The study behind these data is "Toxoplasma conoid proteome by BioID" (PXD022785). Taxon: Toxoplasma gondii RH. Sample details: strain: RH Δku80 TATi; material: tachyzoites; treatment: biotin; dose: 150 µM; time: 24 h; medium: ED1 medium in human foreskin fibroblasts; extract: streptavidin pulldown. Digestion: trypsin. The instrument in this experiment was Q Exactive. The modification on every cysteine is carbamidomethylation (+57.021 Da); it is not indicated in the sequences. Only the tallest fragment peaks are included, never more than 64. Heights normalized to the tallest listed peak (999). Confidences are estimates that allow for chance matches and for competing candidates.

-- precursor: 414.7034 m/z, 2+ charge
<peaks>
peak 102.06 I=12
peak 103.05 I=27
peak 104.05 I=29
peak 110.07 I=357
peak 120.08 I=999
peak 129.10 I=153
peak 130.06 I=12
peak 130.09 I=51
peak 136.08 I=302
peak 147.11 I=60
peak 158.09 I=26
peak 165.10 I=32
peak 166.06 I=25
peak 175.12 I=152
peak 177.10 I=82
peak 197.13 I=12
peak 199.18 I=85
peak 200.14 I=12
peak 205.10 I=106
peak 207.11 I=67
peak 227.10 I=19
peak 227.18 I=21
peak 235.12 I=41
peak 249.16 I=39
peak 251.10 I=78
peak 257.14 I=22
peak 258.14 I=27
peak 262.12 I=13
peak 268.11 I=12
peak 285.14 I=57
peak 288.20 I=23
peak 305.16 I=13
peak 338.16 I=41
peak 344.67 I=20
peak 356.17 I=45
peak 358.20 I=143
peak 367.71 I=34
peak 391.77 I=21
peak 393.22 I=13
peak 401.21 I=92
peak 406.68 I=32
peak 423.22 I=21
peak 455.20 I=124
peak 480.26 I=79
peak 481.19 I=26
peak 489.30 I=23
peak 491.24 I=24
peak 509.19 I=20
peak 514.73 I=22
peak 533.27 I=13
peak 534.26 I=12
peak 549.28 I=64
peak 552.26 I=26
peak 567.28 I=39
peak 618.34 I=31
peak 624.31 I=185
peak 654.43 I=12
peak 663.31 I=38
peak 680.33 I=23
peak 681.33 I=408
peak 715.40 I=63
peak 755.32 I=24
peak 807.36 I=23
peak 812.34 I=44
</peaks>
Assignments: 120.08 = Imm-F, 158.09 = y1-NH3, 175.12 = y1, 177.10 = a2, 205.10 = b2, 262.12 = b3, 305.16 = y2-NH3, 393.22 = y3, 480.26 = y4, 549.28 = y5-H2O, 567.28 = y5, 624.31 = y6, 681.33 = y7
Assignment: FGGSSAFR, probability 99%
Mods: none; Error: -0.4 ppm; Intensity explained: 46%; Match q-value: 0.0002; Protein: RNA recognition motif-containing protein (BN1205_011190, B9QIC7); Position in protein: 867-874; Species: Toxoplasma gondii; Residues whose order the peaks leave open: A6-F7